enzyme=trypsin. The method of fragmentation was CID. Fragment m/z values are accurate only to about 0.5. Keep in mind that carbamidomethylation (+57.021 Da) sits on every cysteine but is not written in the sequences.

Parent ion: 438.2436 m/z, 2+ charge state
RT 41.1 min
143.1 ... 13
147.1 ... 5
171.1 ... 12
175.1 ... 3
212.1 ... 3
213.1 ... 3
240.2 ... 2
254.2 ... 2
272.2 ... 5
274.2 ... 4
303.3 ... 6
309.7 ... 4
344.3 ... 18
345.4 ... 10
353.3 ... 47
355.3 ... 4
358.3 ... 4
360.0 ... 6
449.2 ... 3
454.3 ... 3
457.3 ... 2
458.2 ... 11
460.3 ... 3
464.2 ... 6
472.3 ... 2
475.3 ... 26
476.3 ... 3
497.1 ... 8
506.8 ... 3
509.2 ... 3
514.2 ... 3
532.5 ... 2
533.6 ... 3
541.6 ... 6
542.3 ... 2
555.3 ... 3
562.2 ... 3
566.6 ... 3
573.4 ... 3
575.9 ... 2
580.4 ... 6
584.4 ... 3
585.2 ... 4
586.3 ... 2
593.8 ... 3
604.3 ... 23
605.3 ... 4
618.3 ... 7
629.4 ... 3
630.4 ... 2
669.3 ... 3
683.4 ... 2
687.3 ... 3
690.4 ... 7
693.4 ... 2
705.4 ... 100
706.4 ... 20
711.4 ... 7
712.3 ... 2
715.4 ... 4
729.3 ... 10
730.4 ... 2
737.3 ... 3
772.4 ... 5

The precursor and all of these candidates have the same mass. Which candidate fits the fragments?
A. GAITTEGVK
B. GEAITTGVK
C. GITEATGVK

C

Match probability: 0.99
Annotated peaks:
705.4	y7
353.3	y7^2
475.3	y5
604.3	y6
706.4	y7 M+1
344.3	y7-H2O^2
143.1	a2
171.1	b2
458.2	y5-NH3
729.3	b8
711.4	b8-H2O
303.3	y3
272.2	b3
147.1	y1
605.3	y6 M+1
454.3	b5-H2O
573.4	b6
476.3	y5 M+1
555.3	b6-H2O
687.3	y7-H2O
254.2	b3-H2O
472.3	b5
457.3	y5-H2O
712.3	b8-H2O M+1
730.4	b8 M+1